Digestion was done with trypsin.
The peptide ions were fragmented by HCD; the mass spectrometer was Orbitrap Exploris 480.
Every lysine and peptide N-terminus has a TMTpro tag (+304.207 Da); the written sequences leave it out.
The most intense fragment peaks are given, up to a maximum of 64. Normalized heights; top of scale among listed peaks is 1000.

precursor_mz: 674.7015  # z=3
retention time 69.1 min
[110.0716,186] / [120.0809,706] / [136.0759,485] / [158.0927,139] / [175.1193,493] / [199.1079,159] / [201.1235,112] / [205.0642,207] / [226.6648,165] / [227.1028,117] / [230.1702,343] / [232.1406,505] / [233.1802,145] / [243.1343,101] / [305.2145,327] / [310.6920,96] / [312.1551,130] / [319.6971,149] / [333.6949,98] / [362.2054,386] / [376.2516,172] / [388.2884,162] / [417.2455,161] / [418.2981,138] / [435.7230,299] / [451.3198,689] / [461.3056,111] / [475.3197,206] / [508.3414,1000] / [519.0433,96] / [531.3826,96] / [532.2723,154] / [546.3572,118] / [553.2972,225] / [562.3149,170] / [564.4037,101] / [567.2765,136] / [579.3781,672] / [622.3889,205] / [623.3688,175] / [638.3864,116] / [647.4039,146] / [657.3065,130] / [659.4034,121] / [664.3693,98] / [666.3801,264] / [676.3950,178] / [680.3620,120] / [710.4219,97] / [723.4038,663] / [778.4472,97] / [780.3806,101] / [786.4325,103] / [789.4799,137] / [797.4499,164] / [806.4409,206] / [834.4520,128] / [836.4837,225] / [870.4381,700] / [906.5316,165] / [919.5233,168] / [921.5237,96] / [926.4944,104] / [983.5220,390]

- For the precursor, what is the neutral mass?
  From (m/z − 1.00728) × 3 we get 2021.083 Da.

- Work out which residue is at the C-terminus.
  Residue: lysine (K).

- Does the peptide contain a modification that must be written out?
  Yes. Modification(s): oxidation on M1 and oxidation on M5.

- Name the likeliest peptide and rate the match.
  M[+15.9949]TIGM[+15.9949]LIESMAGK - very strong

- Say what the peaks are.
  305.21 (cleaved tag), 451.32 (y(1)), 508.34 (y(2)), 553.30 (b(2)), 579.38 (y(3)), 638.39 (a(3)), 659.40 (b(4)-CH4SO), 666.38 (b(3)), 710.42 (y(4)), 723.40 (b(4)), 797.45 (y(5)), 806.44 (b(5)-CH4SO), 870.44 (b(5)), 919.52 (b(6)-CH4SO), 926.49 (y(6)), 983.52 (b(6))

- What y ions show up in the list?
  y1, y2, y3, y4, y5 and y6.

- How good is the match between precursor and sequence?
  theoretical_mz=674.7025; error=-1.5 ppm.

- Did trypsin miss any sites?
  The peptide contains none.

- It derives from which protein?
  DNA-directed RNA polymerase I subunit RPA2 (POLR1B, Q9H9Y6), residues 924 to 936.